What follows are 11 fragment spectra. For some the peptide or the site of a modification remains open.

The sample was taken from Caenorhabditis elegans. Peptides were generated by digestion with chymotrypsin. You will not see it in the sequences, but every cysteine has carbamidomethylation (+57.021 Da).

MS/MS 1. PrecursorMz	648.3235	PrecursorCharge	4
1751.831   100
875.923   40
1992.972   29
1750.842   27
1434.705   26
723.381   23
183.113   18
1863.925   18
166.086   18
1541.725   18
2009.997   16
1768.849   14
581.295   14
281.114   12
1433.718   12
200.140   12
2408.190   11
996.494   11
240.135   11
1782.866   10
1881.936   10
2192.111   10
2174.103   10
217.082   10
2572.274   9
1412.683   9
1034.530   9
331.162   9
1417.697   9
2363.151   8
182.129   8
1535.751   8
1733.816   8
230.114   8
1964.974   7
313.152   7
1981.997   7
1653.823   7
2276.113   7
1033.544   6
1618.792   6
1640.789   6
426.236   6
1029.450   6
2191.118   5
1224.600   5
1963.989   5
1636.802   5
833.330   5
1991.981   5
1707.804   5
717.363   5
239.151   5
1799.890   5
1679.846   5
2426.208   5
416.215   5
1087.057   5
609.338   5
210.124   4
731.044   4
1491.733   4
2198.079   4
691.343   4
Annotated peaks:
  166.086 y1 +F
  281.114 y2 +D
  581.295 y5 +KAT
  2363.151 y20
  1653.823 b14
  1768.849 b15 +D
  1881.936 b16 +L
  2009.997 b17 +Q
  691.343 y6-18
  210.124 b2-18
  609.338 b5-17
  723.381 b6-17
  1033.544 b9-18
  1034.530 b9-17
  1433.718 b12-18
  1434.705 b12-17
  717.363 b12-18^2
  1535.751 b13-17
  1636.802 b14-17
  1750.842 b15-18
  1751.831 b15-17
  875.923 b15-18^2
  1863.925 b16-18
  1991.981 b17-18
  1992.972 b17-17
  996.494 b17-18^2
  2191.118 b19-18
  2192.111 b19-17
  2408.190 b21-17
  200.140 a2
  1981.997 a17
  217.082 internal DT
  416.215 internal KATD
Peptide call: QVEIRNPVDREDTTDLQKATDF, high, 90%
Chemical formula: C109H176N32O41; Calculated mass: 2589.2671 Da; Precursor mass error: -0.8 ppm; From protein: RNA-binding protein pno-1 (pno-1, O18216); Order not fixed by the main ion series: Q1-V2, E3-T14, K18-T20

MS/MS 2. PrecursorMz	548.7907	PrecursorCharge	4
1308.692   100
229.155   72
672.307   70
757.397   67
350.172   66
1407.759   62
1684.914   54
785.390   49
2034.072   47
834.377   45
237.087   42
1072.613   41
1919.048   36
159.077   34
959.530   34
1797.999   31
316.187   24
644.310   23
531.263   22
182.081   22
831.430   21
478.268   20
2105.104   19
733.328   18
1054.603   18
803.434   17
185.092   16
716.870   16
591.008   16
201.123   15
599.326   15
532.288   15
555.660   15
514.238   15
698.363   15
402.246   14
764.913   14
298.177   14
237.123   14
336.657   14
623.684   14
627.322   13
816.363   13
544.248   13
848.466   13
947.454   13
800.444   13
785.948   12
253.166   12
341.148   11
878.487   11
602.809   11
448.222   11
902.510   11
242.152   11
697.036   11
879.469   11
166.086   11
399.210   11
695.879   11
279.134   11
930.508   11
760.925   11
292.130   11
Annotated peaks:
  237.087 y1 +W[+31.9898]
  350.172 y2 +L
  478.268 y3 +K
  1308.692 y11
  1407.759 y12 +V
  760.925 y13^2 +I
  1919.048 y16 +NRQ
  2034.072 y17 +D
  2105.104 y18 +A
  159.077 b2 +SA
  544.248 b5 +DNR
  672.307 b6 +Q
  336.657 b6^2
  785.390 b7 +I
  627.322 b12-18^2
  644.310 a6
  757.397 a7
  399.210 internal NRQ
  514.238 internal DNRQ
Peptide call: SADNRQIVSGSRDKSIKLW[+31.9898], high, 90%
Chemical formula: C92H154N30O32; Calculated mass: 2191.1345 Da; Precursor mass error: -0.4 ppm; From protein: Small ribosomal subunit protein RACK1 (rack-1, Q21215); Order not fixed by the main ion series: N4-R5, S9-I16

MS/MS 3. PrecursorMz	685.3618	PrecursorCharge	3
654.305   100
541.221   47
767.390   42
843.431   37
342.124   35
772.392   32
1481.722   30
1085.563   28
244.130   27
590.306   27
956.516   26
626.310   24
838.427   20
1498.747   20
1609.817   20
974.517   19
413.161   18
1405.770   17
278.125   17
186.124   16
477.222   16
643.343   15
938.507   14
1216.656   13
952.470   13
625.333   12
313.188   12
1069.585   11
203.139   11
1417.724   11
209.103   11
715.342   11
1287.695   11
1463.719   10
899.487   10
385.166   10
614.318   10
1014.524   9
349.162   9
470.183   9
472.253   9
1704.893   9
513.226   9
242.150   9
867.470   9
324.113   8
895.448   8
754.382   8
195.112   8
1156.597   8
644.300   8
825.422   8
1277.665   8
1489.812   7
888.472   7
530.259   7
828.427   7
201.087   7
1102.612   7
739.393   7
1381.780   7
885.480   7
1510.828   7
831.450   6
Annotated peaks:
  203.139 y2 +AL
  974.517 y10
  1102.612 y11 +K
  1216.656 y13 +GG
  1287.695 y14 +A
  342.124 b3 +M[+15.9949]GH
  413.161 b4 +A
  470.183 b5 +G
  541.221 b6 +A
  654.305 b7 +I
  767.390 b8 +I
  838.427 b9 +A
  895.448 b10 +G
  952.470 b11 +G
  1481.722 b17
  1609.817 b18 +K
  899.487 y9-18
  956.516 y10-18
  278.125 b3-64
  324.113 b3-18
  349.162 b4-64
  477.222 b6-64
  590.306 b7-64
  831.450 b10-64
  888.472 b11-64
  1417.724 b17-64
  1463.719 b17-18
  1704.893 b19-18
  385.166 a4
  513.226 a6
  626.310 a7
  739.393 a8
  186.124 internal GK
  201.087 internal EA
  209.103 internal HA
  242.150 internal GAI
  244.130 internal DK
  313.188 internal AGAI
Peptide call: M[+15.9949]GHAGAIIAGGKGTAGDKIEAL, very high, 99%
Chemical formula: C87H148N26O29S; Calculated mass: 2053.0626 Da; Precursor mass error: +0.5 ppm; From protein: Succinate--CoA ligase [ADP/GDP-forming] subunit alpha, mitochondrial (sucl-2, O02642); Order not fixed by the main ion series: M1-H3, G13-D17, I19-E20, A21-L22

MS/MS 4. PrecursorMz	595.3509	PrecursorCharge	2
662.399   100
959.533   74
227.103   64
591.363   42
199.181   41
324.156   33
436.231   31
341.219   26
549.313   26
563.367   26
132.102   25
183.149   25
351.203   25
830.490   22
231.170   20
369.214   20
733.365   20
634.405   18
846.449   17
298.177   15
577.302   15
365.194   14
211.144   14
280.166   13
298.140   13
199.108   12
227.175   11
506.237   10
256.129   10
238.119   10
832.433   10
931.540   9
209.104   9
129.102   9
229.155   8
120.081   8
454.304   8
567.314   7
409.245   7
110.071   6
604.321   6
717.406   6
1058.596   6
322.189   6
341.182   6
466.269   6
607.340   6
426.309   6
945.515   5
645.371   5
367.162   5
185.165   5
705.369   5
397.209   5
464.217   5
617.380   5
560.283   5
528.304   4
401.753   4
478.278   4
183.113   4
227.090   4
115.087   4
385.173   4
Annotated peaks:
  132.102 y1 +L
  231.170 y2 +V
  528.304 y5 +PAE
  227.175 b2 +LI
  341.219 b3 +N
  454.304 b4 +L
  591.363 b5 +H
  662.399 b6 +A
  830.490 b8 +PA
  959.533 b9 +E
  1058.596 b10 +V
  945.515 y9-18
  645.371 b6-17
  199.181 a2
  426.309 a4
  563.367 a5
  634.405 a6
  931.540 a9
  298.140 internal PAE
  322.189 internal LHA
  365.194 internal NLH
  397.209 internal PAEV
  436.231 internal NLHA
  478.278 internal INLH
  110.071 H immonium
Peptide call: LINLHAPAEVL, very high, 99%
Chemical formula: C55H92N14O15; Calculated mass: 1188.6867 Da; Precursor mass error: +0.5 ppm; From protein: Small ribosomal subunit protein uS10 (rps-20, Q8WQA8); Order not fixed by the main ion series: P7-A8

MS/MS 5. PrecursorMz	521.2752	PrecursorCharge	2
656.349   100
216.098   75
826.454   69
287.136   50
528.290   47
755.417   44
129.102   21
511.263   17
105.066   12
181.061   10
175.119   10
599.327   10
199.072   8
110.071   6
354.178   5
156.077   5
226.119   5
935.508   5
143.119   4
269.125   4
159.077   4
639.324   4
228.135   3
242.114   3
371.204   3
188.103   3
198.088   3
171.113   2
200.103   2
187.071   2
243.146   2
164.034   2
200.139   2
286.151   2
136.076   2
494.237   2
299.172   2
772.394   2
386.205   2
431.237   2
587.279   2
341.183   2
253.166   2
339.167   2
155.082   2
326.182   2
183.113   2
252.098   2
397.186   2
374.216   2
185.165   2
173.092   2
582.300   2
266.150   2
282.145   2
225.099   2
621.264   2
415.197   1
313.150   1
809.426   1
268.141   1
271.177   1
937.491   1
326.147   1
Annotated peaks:
  175.119 y1 +R
  374.216 y3 +AQ
  431.237 y4 +G
  528.290 y5 +P
  599.327 y6 +A
  656.349 y7 +G
  755.417 y8 +V
  826.454 y9 +A
  216.098 b2 +SQ
  287.136 b3 +A
  386.205 b4 +V
  286.151 y2-17
  511.263 y5-17
  582.300 y6-17
  639.324 y7-17
  809.426 y9-17
  937.491 y10-17
  198.088 b2-18
  199.072 b2-17
  269.125 b3-18
  188.103 a2
  143.119 internal AV-28
  155.082 internal PG
  171.113 internal AV
  200.103 internal QA
  226.119 internal GAP
  228.135 internal AVG
  299.172 internal QAV
  354.178 internal PGAQ
Peptide call: SQAVGAPGAQR, very high, 99%
Chemical formula: C42H72N16O15; Calculated mass: 1040.5363 Da; Precursor mass error: -0.4 ppm; From protein: Protein SEC13 homolog (npp-20, Q9N4A7); Order not fixed by the main ion series: S1-Q2, A9-Q10

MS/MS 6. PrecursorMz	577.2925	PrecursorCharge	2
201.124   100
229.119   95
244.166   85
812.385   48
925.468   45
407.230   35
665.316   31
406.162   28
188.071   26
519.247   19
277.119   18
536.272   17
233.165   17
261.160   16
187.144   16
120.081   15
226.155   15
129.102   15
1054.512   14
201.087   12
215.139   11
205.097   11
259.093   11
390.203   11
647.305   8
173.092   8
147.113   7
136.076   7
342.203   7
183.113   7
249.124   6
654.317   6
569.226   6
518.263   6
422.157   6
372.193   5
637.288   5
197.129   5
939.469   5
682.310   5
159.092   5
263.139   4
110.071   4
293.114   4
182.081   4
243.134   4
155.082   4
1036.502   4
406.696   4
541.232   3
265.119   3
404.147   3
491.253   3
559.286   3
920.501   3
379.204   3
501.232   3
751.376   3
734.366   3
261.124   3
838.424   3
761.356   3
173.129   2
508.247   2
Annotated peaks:
  147.113 y1 +K
  244.166 y2 +P
  407.230 y3 +Y
  536.272 y4 +E
  665.316 y5 +E
  812.385 y6 +F
  406.696 y6^2
  925.468 y7 +L
  1054.512 y8 +E
  229.119 b2 +VE
  342.203 b3 +L
  129.102 y1-18
  226.155 y2-18
  390.203 y3-17
  518.263 y4-18
  519.247 y4-17
  647.305 y5-18
  1036.502 y8-18
  201.124 a2
  215.139 internal EL-28
  233.165 internal LF-28
  243.134 internal EL
  249.124 internal FE-28
  259.093 internal EE
  261.124 internal YP
  261.160 internal LF
  265.119 internal EY-28
  277.119 internal FE
  293.114 internal EY
  404.147 internal EEY-18
  406.162 internal FEE
  422.157 internal EEY
  569.226 internal FEEY
  120.081 F immonium
  136.076 Y immonium
Peptide call: VELFEEYPK, very high, 99%
Chemical formula: C55H80N10O17; Calculated mass: 1152.5703 Da; Precursor mass error: +0.1 ppm; From protein: Large ribosomal subunit protein uL10 (rplp-0, Q93572); Order not fixed by the main ion series: none

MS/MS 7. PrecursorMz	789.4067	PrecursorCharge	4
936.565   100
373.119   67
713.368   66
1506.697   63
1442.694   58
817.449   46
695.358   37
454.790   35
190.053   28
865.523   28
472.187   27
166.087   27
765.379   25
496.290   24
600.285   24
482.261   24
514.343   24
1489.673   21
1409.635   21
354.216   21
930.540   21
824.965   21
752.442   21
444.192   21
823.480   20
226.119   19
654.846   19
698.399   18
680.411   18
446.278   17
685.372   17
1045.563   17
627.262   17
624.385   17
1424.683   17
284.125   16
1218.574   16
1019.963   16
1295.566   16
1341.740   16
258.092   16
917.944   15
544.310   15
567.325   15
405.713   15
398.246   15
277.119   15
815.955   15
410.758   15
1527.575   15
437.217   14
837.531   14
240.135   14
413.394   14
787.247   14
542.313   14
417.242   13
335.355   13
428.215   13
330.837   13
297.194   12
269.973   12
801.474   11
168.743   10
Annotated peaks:
  166.087 y1 +F
  482.261 y4 +KTS
  765.379 y7 +GPE
  1409.635 y13
  1506.697 y14 +P
  354.216 b4
  624.385 b7 +AKA
  752.442 b9 +GA
  865.523 b10 +I
  936.565 b11 +A
  654.846 b14^2 +PCD
  824.965 b17^2 +VKL
  1295.566 y12-17
  1442.694 y14-64
  1489.673 y14-17
  240.135 b3-17
  815.955 b17-18^2
  837.531 a10
  226.119 internal GAP
  284.125 internal GPE
  297.194 internal PAK
  373.119 internal PCD
  437.217 internal PPQN
  472.187 internal PCDV
  496.290 internal PAKAGA
  600.285 internal PCDVK
  713.368 internal PCDVKL
Peptide call: KGAPAKAGAIAPCDVKLPPQNTGM[+15.9949]GPEKTSF, high, 90%
Chemical formula: C137H224N38O43S2; Calculated mass: 3153.5951 Da; Precursor mass error: +0.8 ppm; From protein: Large ribosomal subunit protein uL10 (rplp-0, Q93572); Order not fixed by the main ion series: K1-P4, A5-A7, G8-A9, P12-D14, V15-L17, P19-M24, G25-E27, K28-S30

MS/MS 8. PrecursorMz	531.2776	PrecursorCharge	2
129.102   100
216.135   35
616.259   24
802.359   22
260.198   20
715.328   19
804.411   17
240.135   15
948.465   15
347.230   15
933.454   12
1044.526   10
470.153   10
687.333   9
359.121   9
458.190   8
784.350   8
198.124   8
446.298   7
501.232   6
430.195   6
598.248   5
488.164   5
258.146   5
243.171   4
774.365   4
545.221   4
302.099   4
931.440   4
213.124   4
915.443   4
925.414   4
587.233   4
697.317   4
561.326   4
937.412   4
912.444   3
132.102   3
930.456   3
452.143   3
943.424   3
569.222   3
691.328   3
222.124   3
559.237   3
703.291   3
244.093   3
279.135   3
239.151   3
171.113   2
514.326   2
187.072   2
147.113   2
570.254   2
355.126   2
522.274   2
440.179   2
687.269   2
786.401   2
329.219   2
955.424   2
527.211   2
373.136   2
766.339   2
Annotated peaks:
  132.102 y1 +L
  260.198 y2 +K
  347.230 y3 +S
  446.298 y4 +V
  561.326 y5 +D
  804.411 y8 +GGE
  933.454 y9 +E
  258.146 b2 +KE
  501.232 b5 +GGE
  616.259 b6 +D
  715.328 b7 +V
  802.359 b8 +S
  930.456 b9 +K
  243.171 y2-17
  329.219 y3-18
  786.401 y8-18
  915.443 y9-18
  240.135 b2-18
  598.248 b6-18
  697.317 b7-18
  784.350 b8-18
  912.444 b9-18
  687.333 a7
  774.365 a8
  522.274 precursor-18^2
  187.072 internal EG
  198.124 internal SK-18
  216.135 internal SK
  244.093 internal EGG
  302.099 internal GED
  359.121 internal GGED
  373.136 internal EGGE
Peptide call: KEGGEDVSKL, very high, 99%
Chemical formula: C44H76N12O18; Calculated mass: 1060.5401 Da; Precursor mass error: +0.6 ppm; From protein: Probable elongation factor 1-beta/1-delta 2 (eef-1B.2, Q9U2H9); Order not fixed by the main ion series: G3-E5

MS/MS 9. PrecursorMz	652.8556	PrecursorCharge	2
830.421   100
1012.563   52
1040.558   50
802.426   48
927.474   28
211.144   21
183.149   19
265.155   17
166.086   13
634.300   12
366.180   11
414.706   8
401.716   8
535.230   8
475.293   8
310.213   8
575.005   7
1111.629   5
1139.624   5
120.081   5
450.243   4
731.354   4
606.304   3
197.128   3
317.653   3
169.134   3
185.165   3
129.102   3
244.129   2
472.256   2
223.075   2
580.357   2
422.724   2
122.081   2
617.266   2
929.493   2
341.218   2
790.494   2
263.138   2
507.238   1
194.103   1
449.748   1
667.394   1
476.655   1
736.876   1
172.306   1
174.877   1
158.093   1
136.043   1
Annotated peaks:
  166.086 y1 +F
  265.155 y2 +V
  475.293 y4 +PI
  535.230 b5
  634.300 b6 +V
  317.653 b6^2
  731.354 b7 +P
  366.180 b7^2
  830.421 b8 +V
  927.474 b9 +P
  1040.558 b10 +I
  1139.624 b11 +V
  136.043 a1
  223.075 a2
  507.238 a5
  606.304 a6
  802.426 a8
  1012.563 a10
  1111.629 a11
  169.134 internal VP-28
  183.149 internal PI-28
  197.128 internal VP
  211.144 internal PI
  310.213 internal VPI
  120.081 F immonium
Peptide call: M[+31.9898]SAGRVPVPIVF, moderate, 80%

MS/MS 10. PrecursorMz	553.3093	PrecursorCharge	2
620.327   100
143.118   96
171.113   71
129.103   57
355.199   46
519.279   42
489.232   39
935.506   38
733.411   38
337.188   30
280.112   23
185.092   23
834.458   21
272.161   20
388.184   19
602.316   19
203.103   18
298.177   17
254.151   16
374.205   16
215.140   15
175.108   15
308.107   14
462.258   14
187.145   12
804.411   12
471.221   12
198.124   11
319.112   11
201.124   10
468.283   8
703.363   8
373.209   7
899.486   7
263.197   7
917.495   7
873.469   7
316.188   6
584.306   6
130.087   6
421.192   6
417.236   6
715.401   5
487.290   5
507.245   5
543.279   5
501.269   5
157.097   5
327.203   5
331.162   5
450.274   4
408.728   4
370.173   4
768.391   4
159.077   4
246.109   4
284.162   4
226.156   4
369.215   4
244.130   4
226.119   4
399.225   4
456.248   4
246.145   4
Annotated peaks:
  462.258 y4
  519.279 y5 +G
  620.327 y6 +T
  733.411 y7 +I
  834.458 y8 +T
  935.506 y9 +T
  171.113 b2 +AV
  272.161 b3 +T
  373.209 b4 +T
  501.269 y5-18
  602.316 y6-18
  715.401 y7-18
  408.728 y8-18^2
  917.495 y9-18
  254.151 b3-18
  355.199 b4-18
  468.283 b5-18
  143.118 a2
  159.077 internal TG
  175.108 internal TT-28
  185.092 internal TT-18
  187.145 internal TI-28
  201.124 internal VT
  203.103 internal TT
  215.140 internal TI
  244.130 internal KD
  246.109 internal TGS
  298.177 internal TTI-18
  316.188 internal TTI
  331.162 internal SKD
  374.205 internal TGSK
  388.184 internal GSKD
  417.236 internal TTIT
Peptide call: AVTTITGSKDL, very high, 99%
Chemical formula: C47H84N12O18; Calculated mass: 1104.6027 Da; Precursor mass error: +1.3 ppm; From protein: Mitochondrial prohibitin complex protein 1 (phb-1, Q9BKU4); Order not fixed by the main ion series: A1-V2, S8-L11

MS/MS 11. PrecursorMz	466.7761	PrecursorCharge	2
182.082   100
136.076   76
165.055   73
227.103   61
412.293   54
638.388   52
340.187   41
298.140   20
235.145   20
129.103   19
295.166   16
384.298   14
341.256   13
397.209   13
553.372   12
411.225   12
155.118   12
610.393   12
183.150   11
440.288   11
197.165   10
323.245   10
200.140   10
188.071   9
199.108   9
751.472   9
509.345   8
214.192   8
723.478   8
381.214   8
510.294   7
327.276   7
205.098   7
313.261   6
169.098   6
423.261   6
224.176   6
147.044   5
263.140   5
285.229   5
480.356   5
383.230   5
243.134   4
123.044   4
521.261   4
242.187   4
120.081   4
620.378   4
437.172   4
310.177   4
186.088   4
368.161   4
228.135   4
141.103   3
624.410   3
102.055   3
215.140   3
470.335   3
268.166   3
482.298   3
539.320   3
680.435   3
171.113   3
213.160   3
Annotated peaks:
  182.082 y1 +Y
  295.166 y2 +L
  521.261 y4 +PE
  242.187 b2 +KI
  341.256 b3 +V
  412.293 b4 +A
  509.345 b5 +P
  638.388 b6 +E
  751.472 b7 +L
  224.176 b2-18
  323.245 b3-18
  620.378 b6-18
  214.192 a2
  313.261 a3
  384.298 a4
  610.393 a6
  723.478 a7
  141.103 internal AP-28
  169.098 internal AP
  171.113 internal VA
  199.108 internal PE-28
  213.160 internal IV
  215.140 internal EL-28
  227.103 internal PE
  243.134 internal EL
  268.166 internal VAP
  298.140 internal APE
  340.187 internal PEL
  397.209 internal VAPE
  411.225 internal APEL
  102.055 E immonium
  136.076 Y immonium
Peptide call: KIVAPELY, very high, 99%
Chemical formula: C45H73N9O12; Calculated mass: 931.5379 Da; Precursor mass error: -0.2 ppm; From protein: Probable electron transfer flavoprotein subunit alpha, mitochondrial (F27D4.1, Q93615); Order not fixed by the main ion series: K1-I2